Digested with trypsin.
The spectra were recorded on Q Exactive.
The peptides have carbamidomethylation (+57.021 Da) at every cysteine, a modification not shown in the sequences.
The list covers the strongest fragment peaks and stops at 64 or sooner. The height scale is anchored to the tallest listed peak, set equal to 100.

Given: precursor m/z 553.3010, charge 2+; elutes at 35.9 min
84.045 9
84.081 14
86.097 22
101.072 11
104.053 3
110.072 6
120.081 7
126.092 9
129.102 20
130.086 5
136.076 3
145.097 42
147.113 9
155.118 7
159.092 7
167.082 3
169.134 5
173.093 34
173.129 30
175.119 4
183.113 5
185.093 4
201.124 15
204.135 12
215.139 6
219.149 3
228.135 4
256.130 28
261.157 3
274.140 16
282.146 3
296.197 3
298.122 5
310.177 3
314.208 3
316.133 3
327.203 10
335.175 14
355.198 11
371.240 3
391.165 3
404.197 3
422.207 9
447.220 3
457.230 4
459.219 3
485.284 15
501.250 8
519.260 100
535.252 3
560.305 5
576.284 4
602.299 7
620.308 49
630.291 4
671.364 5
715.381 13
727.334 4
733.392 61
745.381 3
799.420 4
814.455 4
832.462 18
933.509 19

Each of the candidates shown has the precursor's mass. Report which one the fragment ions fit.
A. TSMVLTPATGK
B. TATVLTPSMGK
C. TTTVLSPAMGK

B - TATVLTPSMGK. Totals of matched b and y ions: 2 for A, 11 for B and 3 for C.

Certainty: 99%
Labelled peaks: immonium K-NH3 = 84.081, immonium L/I = 86.097, immonium M = 104.053, y1-H2O+ = 129.102, y1-NH3+ = 130.086, a2+ = 145.097, y1+ = 147.113, internal PS-H2O = 167.082, b2+ = 173.093, internal TV-CO = 173.129, internal TV-H2O = 183.113, internal PS = 185.093, internal TV = 201.124, y2+ = 204.135, internal LT = 215.139, b3-H2O+ = 256.130, b3+ = 274.140, internal TVL-H2O = 296.197, internal PSM-H2O = 298.122, internal TVL = 314.208, internal PSM = 316.133, y3+ = 335.175, b4-H2O+ = 355.198, y4-H2O+ = 404.197, y4+ = 422.207, y5-H2O+ = 501.250, y5+ = 519.260, y6-H2O+ = 602.299, y6+ = 620.308, y7-H2O+ = 715.381, y7+ = 733.392, y8-H2O+ = 814.455, y8+ = 832.462, y9+ = 933.509